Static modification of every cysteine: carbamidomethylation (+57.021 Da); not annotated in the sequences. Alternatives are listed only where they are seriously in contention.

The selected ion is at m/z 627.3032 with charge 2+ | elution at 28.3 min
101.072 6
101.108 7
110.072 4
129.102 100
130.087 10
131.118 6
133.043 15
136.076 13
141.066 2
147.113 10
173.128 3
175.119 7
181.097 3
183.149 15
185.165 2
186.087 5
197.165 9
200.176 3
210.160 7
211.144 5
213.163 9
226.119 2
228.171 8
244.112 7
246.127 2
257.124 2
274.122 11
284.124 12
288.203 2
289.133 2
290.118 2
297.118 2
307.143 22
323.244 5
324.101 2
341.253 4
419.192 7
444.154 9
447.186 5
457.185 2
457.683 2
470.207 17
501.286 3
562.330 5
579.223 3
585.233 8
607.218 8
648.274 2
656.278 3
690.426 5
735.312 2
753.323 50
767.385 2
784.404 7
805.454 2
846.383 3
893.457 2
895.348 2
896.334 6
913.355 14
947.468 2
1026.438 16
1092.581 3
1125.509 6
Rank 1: KVICPADYCK, 85%; or KVLCPADYCK, 15%
The I/L forms fit the peaks equally well.
Elemental formula: C54H88N14O16S2
Calculated mass: 1252.5944 Da
Error: -2.0 ppm
Matched intensity: 77%
Explained peaks (first sequence): 101.108 a1+ | 129.102 y1-H2O+ | 130.087 y1-NH3+ | 133.043 Imm-C(cam) | 136.076 Imm-Y | 147.113 y1+ | 200.176 a2+ | 210.160 b2-H2O+ | 211.144 b2-NH3+ | 228.171 b2+ | 246.127 internal IC-CO | 274.122 internal IC | 284.124 internal PAD | 289.133 y2-H2O+ | 290.118 y2-NH3+ | 307.143 y2+ | 323.244 b3-H2O+ | 324.101 internal YC | 341.253 b3+ | 444.154 internal CPAD | 447.186 internal PADY | 457.185 y7++ | 457.683 y7++ 13C | 470.207 y3+ | 501.286 b4+ | 585.233 y4+ | 607.218 internal PADYC | 656.278 y5+ | 735.312 y6-H2O+ | 753.323 y6+ | 784.404 b7+ | 895.348 y7-H2O+ | 896.334 y7-NH3+ | 913.355 y7+ | 947.468 b8+ | 1026.438 y8+ | 1125.509 y9+

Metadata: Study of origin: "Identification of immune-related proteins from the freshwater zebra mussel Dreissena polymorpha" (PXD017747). Species: Dreissena polymorpha. Proteolysis was carried out with trypsin. Run on Q Exactive HF.